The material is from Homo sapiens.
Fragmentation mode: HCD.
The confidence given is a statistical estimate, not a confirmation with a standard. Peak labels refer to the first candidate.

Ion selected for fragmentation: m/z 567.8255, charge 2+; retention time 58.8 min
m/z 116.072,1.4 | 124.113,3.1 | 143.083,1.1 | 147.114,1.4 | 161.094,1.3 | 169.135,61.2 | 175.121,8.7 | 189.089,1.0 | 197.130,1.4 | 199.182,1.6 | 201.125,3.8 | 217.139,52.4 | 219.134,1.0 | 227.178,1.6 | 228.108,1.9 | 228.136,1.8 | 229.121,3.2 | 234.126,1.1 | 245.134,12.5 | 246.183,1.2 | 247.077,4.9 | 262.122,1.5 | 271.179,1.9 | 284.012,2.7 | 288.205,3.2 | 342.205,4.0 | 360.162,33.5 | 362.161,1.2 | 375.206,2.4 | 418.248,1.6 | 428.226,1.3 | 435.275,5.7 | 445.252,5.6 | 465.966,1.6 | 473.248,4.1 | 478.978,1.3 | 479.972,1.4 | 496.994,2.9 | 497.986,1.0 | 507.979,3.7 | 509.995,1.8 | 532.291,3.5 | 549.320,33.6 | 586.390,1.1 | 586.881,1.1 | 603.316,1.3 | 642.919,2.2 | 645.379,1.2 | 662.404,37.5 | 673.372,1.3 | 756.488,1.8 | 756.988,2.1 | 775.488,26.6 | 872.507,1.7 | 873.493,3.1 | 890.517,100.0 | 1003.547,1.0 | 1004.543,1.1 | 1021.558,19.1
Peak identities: 175.121 y1+; 288.205 y2+; 435.275 y3+; 549.320 y4+; 662.404 y5+; 775.488 y6+; 890.517 y7+; 1021.558 y8+; 245.134 b2+; 360.162 b3+; 473.248 b4+; 271.179 y2-NH3+; 418.248 y3-NH3+; 532.291 y4-NH3+; 645.379 y5-NH3+; 872.507 y7-H2O+; 873.493 y7-NH3+; 1003.547 y8-H2O+; 217.139 a2+; 445.252 a4+; 199.182 LI-CO internal; 201.125 DL-CO internal; 227.178 LI internal; 228.136 IN internal; 229.121 DL internal; 234.126 NF-CO internal; 247.077 MD internal; 262.122 NF internal; 342.205 DLI internal; 375.206 INF internal; 1004.543 y8-H2O+ iso1
Leading candidate: LMDLINFLR
Confidence: 99%
Modifications: none
Explained intensity: 78%
Observed mass: 1133.636 Da